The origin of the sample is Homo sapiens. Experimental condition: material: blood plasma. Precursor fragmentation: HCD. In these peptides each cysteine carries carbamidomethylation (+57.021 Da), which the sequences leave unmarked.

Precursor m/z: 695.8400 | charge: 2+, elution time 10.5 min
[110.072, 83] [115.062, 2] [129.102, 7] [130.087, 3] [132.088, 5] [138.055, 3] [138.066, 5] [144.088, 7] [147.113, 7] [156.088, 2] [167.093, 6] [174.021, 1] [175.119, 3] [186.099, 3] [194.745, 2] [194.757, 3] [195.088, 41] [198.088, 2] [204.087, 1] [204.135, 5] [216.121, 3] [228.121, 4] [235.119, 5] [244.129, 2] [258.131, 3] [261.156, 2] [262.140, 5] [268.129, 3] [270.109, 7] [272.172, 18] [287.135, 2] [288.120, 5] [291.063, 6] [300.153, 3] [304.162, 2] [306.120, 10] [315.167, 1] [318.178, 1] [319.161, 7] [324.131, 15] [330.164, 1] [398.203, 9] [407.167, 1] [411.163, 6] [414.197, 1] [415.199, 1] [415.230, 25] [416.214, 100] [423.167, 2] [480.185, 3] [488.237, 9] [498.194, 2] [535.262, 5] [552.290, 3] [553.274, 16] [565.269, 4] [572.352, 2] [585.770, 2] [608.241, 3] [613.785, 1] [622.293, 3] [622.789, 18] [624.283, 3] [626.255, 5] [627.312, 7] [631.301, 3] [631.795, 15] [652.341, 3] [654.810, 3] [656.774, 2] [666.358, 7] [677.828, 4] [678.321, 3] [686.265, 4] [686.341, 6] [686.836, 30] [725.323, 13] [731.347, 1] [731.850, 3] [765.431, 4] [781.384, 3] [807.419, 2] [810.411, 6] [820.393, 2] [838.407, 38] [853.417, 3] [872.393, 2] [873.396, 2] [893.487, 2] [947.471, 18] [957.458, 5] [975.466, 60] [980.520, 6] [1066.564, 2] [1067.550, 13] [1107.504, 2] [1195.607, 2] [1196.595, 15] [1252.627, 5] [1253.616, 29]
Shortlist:
#1 HGESSQVLHPGN[+0.9840]K (very strong)
Chemical formula: C58H91N19O21; Source protein: Alpha-1B-glycoprotein (A1BG, P04217); Measured neutral mass: 1389.665 Da
Assignments: y1 +K at 147.113 | y2 +N[+0.9840] at 262.140 | y3 +G at 319.161 | y4 +P at 416.214 | y5 +H at 553.274 | y6 +L at 666.358 | y7 +V at 765.431 | y8 +Q at 893.487 | y9 +S at 980.520 | y10 +S at 1067.550 | y11 +E at 1196.595 | y12 +G at 1253.616 | y12²⁺ at 627.312 | b2 +HG at 195.088 | b3 +E at 324.131 | b4 +S at 411.163 | b5 +S at 498.194 | b6 +Q at 626.255 | b7 +V at 725.323 | b8 +L at 838.407 | b9 +H at 975.466 | b9²⁺ at 488.237 | b11²⁺ +PG at 565.269 | b12²⁺ +N[+0.9840] at 622.789 | y1-H2O at 129.102 | y1-NH3 at 130.087 | y2-H2O at 244.129 | y4-H2O at 398.203 | b3-H2O at 306.120 | b5-H2O at 480.185 | b6-H2O at 608.241 | b8-H2O at 820.393 | b9-H2O at 957.458 | b12-H2O²⁺ at 613.785 | a2 at 167.093 | a8 at 810.411 | a9 at 947.471 | precursor-H2O²⁺ at 686.836 | internal HP at 235.119 | internal PGN[+0.9840] at 270.109 | internal SQV at 315.167 | internal HPGN[+0.9840] at 407.167 | imm. H at 110.072